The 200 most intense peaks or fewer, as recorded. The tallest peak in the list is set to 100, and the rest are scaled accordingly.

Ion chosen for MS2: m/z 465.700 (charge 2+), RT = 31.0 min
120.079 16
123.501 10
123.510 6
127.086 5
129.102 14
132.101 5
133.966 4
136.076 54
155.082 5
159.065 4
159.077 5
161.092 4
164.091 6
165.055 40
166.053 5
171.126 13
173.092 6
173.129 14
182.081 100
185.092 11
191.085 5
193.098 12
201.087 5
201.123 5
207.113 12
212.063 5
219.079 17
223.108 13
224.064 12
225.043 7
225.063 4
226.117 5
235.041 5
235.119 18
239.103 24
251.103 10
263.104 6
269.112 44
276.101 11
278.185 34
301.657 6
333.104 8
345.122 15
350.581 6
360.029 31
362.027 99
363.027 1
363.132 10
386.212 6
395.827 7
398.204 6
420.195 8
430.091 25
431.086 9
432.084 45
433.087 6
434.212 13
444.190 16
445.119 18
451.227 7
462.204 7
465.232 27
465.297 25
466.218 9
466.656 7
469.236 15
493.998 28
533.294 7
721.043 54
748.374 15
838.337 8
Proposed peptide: M(ox)AGSVAESY
Match probability: 99%
PTMs: oxidation on M1; Monoisotopic mass: 929.3800 Da; Bonds covered: 6 of 8; Observed mass: 929.385 Da; Residues the ladder does not order: M1-A2, A6-E7
Annotation:
* 136.076 = imm. Y
* 155.082 = b(2)-CH4SO
* 182.081 = y(1)
* 191.085 = a(2)
* 219.079 = b(2)
* 251.103 = y(2)-H2O
* 269.112 = y(2)
* 276.101 = b(3)
* 345.122 = b(4)-H2O
* 363.132 = b(4)
* 398.204 = b(5)-CH4SO
* 444.190 = b(5)-H2O
* 462.204 = b(5)
* 469.236 = b(6)-CH4SO

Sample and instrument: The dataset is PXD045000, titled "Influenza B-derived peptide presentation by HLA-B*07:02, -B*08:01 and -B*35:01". Origin (species): Homo sapiens. Recorded for this sample: strain: C1R.B*35:01; material: B-lymphoblastoid cells; genotype: transfected with HLA-B*35:01; treatment: uninfected; extract: HLA class I peptides immunopurified with W6/32 antibody; fraction: pool 8. Note that the peptides were measured with no protease digestion. For these measurements the instrument was Q Exactive.